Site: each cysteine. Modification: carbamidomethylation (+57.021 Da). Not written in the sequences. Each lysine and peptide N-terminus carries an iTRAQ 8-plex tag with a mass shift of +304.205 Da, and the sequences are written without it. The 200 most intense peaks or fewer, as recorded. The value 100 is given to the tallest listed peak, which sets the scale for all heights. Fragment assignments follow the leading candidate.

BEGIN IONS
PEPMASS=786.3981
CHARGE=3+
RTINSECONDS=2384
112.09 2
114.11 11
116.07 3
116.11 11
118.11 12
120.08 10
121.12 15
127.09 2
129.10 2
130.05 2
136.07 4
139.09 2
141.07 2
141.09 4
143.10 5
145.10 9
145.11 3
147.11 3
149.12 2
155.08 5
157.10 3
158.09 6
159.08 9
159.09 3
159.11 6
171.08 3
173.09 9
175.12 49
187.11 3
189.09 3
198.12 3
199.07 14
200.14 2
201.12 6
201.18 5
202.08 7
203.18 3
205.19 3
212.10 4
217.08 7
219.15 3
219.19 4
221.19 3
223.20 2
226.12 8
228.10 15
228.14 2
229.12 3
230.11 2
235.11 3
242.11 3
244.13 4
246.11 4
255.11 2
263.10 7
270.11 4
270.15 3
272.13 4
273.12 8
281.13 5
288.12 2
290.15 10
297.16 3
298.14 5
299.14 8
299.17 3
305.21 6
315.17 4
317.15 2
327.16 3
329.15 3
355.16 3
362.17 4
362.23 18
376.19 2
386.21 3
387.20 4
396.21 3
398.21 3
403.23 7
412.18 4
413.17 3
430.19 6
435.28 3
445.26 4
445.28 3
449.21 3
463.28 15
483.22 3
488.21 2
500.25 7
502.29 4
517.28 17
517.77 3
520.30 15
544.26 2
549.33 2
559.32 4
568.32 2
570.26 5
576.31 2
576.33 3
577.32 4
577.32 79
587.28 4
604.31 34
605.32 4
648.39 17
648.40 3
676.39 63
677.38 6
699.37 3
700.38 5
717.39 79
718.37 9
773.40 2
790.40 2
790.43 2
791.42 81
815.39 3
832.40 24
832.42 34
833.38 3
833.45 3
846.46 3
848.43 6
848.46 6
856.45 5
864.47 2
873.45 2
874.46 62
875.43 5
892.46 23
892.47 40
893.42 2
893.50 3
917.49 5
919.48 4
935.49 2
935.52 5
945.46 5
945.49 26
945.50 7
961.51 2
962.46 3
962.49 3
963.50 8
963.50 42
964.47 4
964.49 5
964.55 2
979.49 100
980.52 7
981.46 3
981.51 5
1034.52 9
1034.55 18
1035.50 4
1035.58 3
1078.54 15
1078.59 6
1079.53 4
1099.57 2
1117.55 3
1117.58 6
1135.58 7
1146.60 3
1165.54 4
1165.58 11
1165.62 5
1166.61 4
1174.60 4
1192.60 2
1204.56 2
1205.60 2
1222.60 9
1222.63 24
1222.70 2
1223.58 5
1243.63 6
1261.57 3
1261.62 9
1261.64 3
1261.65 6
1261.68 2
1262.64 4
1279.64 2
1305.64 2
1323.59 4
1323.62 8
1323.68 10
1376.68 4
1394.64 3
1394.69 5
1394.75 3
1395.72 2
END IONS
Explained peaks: [(175.12, "y1"), (290.15, "y2"), (403.23, "y3"), (517.28, "y4"), (604.31, "y5"), (717.39, "y6"), (832.42, "y7"), (979.49, "y8"), (1078.54, "y9"), (1165.58, "y10"), (1222.60, "y11"), (1323.62, "y12"), (1394.69, "y13"), (362.23, "b1"), (463.28, "b2"), (520.30, "b3"), (577.32, "b4"), (676.39, "b5"), (791.42, "b6"), (892.47, "b7"), (963.50, "b8"), (1034.55, "b9"), (1135.58, "b10"), (1192.60, "b11"), (1279.64, "b12"), (158.09, "y1-NH3"), (273.12, "y2-NH3"), (500.25, "y4-NH3"), (587.28, "y5-NH3"), (699.37, "y6-H2O"), (700.38, "y6-NH3"), (815.39, "y7-NH3"), (962.46, "y8-NH3"), (1305.64, "y12-H2O"), (1376.68, "y13-H2O"), (832.40, "y16-H2O 2+"), (445.26, "b2-H2O"), (502.29, "b3-H2O"), (559.32, "b4-H2O"), (773.40, "b6-H2O"), (874.46, "b7-H2O"), (945.49, "b8-H2O"), (1117.58, "b10-H2O"), (1174.60, "b11-H2O"), (1261.62, "b12-H2O"), (435.28, "a2"), (549.33, "a4"), (648.40, "a5"), (864.47, "a7"), (141.07, "internal-TG-H2O"), (145.10, "internal-TA-CO"), (155.08, "internal-TA-H2O"), (157.10, "internal-GV"), (159.08, "internal-TG"), (159.11, "internal-SV-CO"), (173.09, "internal-TA"), (187.11, "internal-SV"), (189.09, "internal-DT-CO"), (199.07, "internal-DT-H2O"), (201.12, "internal-IS"), (202.08, "internal-SN"), (212.10, "internal-ATG-H2O"), (217.08, "internal-DT"), (226.12, "internal-TAA-H2O"), (228.10, "internal-TGS-H2O"), (229.12, "internal-DI"), (230.11, "internal-ATG"), (235.11, "internal-FD-CO"), (244.13, "internal-TAA"), (246.11, "internal-TGS"), (263.10, "internal-FD"), (270.11, "internal-DTA-H2O"), (288.12, "internal-DTA"), (315.17, "internal-ISN"), (362.17, "internal-VFD"), (376.19, "internal-FDI"), (430.19, "internal-DISN"), (449.21, "internal-SVFD"), (112.09, "R-NH3 immonium"), (305.21, "whole tag"), (114.11, "reporter"), (116.11, "reporter"), (118.11, "reporter"), (121.12, "reporter")]
Shortlist:
1. GTGGVDTAATGSVFDISNLDR (0.99)
Chemical formula: C92[13C]7H161N28[15N]O37; Mass error: -3.8 ppm; Explained intensity: 71%; Backbone bonds with an ion: 20 of 20; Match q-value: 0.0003; Protein match: Creatine kinase U-type, mitochondrial (CKMT1B, A0ABI8ACP1); Observed mass: 2356.172 Da; Residues the ladder does not order: none

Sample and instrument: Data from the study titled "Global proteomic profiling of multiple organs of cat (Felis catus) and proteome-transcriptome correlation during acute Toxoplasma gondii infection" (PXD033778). This one is from Felis catus. Sample details: time: 7 days post-infection. Protease used: trypsin. Source instrument: TripleTOF 5600.